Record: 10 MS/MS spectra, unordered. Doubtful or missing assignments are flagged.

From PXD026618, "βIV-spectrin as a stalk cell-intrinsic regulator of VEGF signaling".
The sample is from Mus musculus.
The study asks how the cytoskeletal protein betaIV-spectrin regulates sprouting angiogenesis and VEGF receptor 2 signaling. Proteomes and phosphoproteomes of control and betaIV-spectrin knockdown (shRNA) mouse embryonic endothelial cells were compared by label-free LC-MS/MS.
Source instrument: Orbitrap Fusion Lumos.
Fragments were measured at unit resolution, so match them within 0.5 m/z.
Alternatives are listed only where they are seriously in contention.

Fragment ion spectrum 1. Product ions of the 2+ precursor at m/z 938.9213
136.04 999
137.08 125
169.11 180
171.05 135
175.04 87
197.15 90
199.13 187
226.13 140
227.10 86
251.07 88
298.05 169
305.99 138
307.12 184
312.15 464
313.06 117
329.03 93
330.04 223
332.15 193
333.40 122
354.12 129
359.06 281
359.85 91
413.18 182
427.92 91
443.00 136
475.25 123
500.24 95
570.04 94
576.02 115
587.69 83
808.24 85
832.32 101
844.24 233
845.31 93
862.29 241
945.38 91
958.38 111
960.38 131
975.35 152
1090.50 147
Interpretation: TPVDYIDLPYSSS(+79.97)PSR (80%); alternatively TPVDYIDLPYS(+79.97)SSPSR (10%); alternatively TPVDYIDLPYSS(+79.97)SPSR (10%)
Neutral mass: 1875.828 Da
Fragment assignments for the leading candidate:
| m/z | ion |
|---|---|
| 136.04 | imm. Y |
| 171.05 | a2 |
| 175.04 | y1 |
| 199.13 | b2 |
| 298.05 | b3 |
| 359.06 | y3 |
| 413.18 | b4 |
| 576.02 | b5 |
| 862.29 | y8-H3PO4 |
| 960.38 | y8 |
| 975.35 | y9-H3PO4 |
| 1090.50 | y10-H3PO4 |

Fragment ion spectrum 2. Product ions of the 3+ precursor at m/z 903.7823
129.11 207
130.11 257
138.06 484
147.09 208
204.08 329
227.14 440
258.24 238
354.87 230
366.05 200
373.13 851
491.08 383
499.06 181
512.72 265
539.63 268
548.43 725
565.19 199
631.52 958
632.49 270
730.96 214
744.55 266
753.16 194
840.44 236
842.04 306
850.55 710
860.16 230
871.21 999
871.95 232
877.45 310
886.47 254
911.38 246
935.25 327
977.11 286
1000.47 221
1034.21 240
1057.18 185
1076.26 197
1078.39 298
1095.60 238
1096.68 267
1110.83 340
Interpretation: none found
Neutral mass: 2708.325 Da

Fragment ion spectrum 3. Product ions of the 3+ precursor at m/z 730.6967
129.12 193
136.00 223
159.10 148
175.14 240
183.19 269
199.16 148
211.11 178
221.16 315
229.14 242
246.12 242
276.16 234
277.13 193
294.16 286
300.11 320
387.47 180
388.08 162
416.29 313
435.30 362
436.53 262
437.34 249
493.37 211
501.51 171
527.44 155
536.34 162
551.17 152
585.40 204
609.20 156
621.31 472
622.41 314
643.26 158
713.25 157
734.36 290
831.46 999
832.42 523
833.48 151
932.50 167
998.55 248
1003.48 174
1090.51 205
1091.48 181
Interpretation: HRPSS(+79.97)LNLDSATPIADLFR (50%); alternatively HRPS(+79.97)SLNLDSATPIADLFR (45%)
Neutral mass: 2189.068 Da
Fragment assignments for the leading candidate:
| m/z | ion |
|---|---|
| 175.14 | y1 |
| 276.16 | b2-H2O |
| 294.16 | b2 |
| 416.29 | y7²⁺ |
| 435.30 | y3 |
| 493.37 | b8²⁺ or y9-H2O²⁺ |
| 551.17 | b9²⁺ |
| 585.40 | b10-H2O²⁺ |
| 621.31 | y5 |
| 734.36 | y6 |
| 831.46 | y7 |
| 832.42 | y7 iso1 |
| 932.50 | y8 |
| 1003.48 | y9 |
| 1090.51 | y10 |

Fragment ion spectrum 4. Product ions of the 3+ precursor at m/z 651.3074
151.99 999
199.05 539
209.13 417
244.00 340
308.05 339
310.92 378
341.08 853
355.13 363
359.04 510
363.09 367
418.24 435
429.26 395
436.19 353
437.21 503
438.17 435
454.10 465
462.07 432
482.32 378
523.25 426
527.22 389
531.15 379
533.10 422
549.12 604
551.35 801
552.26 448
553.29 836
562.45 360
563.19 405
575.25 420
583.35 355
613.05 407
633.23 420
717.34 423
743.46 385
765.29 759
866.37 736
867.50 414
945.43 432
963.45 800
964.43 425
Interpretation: no reliable match
Neutral mass: 1950.900 Da

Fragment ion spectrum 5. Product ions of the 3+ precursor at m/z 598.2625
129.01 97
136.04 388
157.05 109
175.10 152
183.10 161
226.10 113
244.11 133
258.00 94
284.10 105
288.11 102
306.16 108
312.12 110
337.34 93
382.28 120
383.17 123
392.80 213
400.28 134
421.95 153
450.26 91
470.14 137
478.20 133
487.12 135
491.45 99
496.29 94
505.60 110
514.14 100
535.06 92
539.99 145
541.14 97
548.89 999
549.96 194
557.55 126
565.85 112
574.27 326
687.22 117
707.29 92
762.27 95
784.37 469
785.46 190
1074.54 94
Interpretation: unidentified
Neutral mass: 1791.766 Da

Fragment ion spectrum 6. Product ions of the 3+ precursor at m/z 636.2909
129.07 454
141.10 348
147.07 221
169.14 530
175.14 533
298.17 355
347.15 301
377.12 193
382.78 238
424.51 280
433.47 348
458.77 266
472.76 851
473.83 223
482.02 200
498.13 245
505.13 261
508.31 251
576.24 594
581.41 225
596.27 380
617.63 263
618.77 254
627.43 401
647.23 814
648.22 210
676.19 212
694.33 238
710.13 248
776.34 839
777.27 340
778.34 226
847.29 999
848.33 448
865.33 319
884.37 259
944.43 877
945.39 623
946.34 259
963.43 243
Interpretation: S(+79.97)PTKAEPATPAEAAQSDR (90%); alternatively SPT(+79.97)KAEPATPAEAAQSDR (10%)
Theoretical neutral mass: 1905.8470 Da
Error: +2.1 ppm
Neutral mass: 1905.851 Da
Fragment assignments for the leading candidate:
| m/z | ion |
|---|---|
| 175.14 | y1 |
| 347.15 | b7-H3PO4²⁺ |
| 377.12 | y3 |
| 382.78 | b8-H3PO4²⁺ |
| 424.51 | y8²⁺ |
| 433.47 | b9-H3PO4²⁺ |
| 472.76 | y9²⁺ |
| 482.02 | b10-H3PO4²⁺ or b9²⁺ |
| 505.13 | y4 |
| 576.24 | y5 |
| 596.27 | b6-H3PO4 |
| 617.63 | b13-H3PO4²⁺ |
| 647.23 | y6 |
| 648.22 | y6 iso1 |
| 676.19 | b6-H2O |
| 694.33 | b6 |
| 776.34 | y7 |
| 777.27 | y7 iso1 |
| 847.29 | y8 |
| 848.33 | y8 iso1 |
| 944.43 | y9 |
| 945.39 | y9 iso1 |
| 963.43 | b9 |

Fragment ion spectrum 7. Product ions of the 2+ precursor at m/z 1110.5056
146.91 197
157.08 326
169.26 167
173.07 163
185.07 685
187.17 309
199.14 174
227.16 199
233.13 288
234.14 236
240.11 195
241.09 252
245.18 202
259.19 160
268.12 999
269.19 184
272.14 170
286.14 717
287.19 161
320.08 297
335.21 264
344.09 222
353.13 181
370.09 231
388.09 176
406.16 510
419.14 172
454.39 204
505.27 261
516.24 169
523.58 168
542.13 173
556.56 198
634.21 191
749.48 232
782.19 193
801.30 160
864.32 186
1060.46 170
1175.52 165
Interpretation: LATLFGDVEDLT(+79.97)DDEVATSK picked at isotope +1 (98%)
Theoretical neutral mass: 2217.9930 Da
Neutral mass: 2218.997 Da (M+1 peak)
Fragment assignments:
| m/z | ion |
|---|---|
| 157.08 | a2 |
| 185.07 | b2 |
| 234.14 | y2 |
| 268.12 | b3-H2O |
| 286.14 | b3 |
| 335.21 | y3 |
| 388.09 | y4-H2O |
| 406.16 | y4 |
| 505.27 | y5 |
| 634.21 | y6 |
| 749.48 | y7 |
| 864.32 | y8 |
| 1060.46 | y10-H3PO4 |
| 1175.52 | y11-H3PO4 |

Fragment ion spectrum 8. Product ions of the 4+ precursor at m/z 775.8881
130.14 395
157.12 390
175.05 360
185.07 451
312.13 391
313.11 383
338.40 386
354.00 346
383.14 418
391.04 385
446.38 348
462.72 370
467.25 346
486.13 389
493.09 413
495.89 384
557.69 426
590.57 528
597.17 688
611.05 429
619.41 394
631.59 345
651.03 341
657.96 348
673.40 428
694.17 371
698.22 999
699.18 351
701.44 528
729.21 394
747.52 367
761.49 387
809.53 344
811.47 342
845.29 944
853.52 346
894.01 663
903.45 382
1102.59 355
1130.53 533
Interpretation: no reliable match
Neutral mass: 3099.523 Da

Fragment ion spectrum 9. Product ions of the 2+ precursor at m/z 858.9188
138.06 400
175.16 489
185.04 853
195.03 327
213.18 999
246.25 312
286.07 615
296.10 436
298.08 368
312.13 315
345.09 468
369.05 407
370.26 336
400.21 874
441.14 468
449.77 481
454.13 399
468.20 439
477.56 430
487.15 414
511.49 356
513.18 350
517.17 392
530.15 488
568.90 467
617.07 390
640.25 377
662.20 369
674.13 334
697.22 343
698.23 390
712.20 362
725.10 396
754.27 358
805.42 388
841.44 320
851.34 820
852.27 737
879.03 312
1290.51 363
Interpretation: VLVGEGGSS(+79.97)PGPLSPQR (80%); alternatively VLVGEGGS(+79.97)SPGPLSPQR (20%)
Neutral mass: 1715.823 Da
Fragment assignments for the leading candidate:
| m/z | ion |
|---|---|
| 175.16 | y1 |
| 185.04 | a2 |
| 195.03 | b2-H2O |
| 213.18 | b2 |
| 312.13 | b3 |
| 369.05 | b4 |
| 400.21 | y3 |
| 487.15 | y4 |
| 697.22 | y6 |
| 754.27 | y7 |
| 851.34 | y8 |

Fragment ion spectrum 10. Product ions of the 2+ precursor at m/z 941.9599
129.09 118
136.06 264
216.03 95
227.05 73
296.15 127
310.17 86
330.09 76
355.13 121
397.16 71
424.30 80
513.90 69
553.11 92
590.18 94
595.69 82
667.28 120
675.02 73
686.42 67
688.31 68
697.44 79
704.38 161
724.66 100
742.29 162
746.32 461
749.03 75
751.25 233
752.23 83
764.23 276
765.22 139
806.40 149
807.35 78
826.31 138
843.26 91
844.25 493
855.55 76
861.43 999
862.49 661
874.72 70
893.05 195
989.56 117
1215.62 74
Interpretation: unknown
Neutral mass: 1881.905 Da